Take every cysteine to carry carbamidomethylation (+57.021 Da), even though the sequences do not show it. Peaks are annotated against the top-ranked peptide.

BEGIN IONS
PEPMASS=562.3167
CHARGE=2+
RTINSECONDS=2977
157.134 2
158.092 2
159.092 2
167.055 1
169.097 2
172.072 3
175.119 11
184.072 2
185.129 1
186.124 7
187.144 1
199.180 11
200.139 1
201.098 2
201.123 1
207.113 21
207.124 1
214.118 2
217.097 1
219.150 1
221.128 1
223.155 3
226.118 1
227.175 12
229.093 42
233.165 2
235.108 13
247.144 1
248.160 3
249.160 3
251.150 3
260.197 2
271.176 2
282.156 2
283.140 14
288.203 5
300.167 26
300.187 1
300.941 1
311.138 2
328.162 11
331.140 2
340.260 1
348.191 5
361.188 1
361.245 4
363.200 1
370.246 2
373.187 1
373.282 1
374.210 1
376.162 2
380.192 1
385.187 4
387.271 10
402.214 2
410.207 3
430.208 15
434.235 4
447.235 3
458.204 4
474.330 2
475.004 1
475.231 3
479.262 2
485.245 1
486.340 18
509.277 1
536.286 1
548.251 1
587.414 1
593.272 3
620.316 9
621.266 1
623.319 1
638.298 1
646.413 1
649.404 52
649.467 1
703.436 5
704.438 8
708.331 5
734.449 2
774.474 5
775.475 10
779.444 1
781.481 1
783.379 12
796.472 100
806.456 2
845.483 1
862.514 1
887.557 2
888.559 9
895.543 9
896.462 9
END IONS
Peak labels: y(1) +R = 175.119, y(2) +L = 288.203, y(3) +V = 387.271, y(4) +V = 486.340, y(5) +Y = 649.404, y(6) +F = 796.472, y(7) +V = 895.543, b(3) +GGN = 229.093, b(4) +V = 328.162, b(5) +F = 475.231, b(6) +Y = 638.298, y(1)-NH3 = 158.092, y(2)-NH3 = 271.176, y(3)-NH3 = 370.246, y(6)-NH3 = 779.444, b(4)-NH3 = 311.138, b(5)-NH3 = 458.204, b(6)-NH3 = 621.266, a(3) = 201.098, a(4) = 300.167, a(5) = 447.235, GN internal = 172.072, NV-CO internal = 186.124, NV internal = 214.118, VF-CO internal = 219.150, VF internal = 247.144, NVF internal = 361.188, VFY internal = 410.207, VFYV internal = 509.277
Best hit: GGNVFYVVLR
Reliability: firm, 99%
Modified residues: none
Monoisotopic mass: 1122.6186 Da
Mass error: +0.2 ppm
Matched intensity: 57%
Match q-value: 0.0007
Measured neutral mass: 1122.619 Da

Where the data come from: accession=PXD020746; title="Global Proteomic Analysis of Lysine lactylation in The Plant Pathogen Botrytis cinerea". Sample conditions: organism: Botrytis cinerea; strain: B05.10; material: mycelium; genotype: wild type; medium: YEPD; extract: anti-lactyllysine enriched tryptic peptides. Digestion protease: trypsin. Instrument = Q Exactive HF; fragmentation = HCD.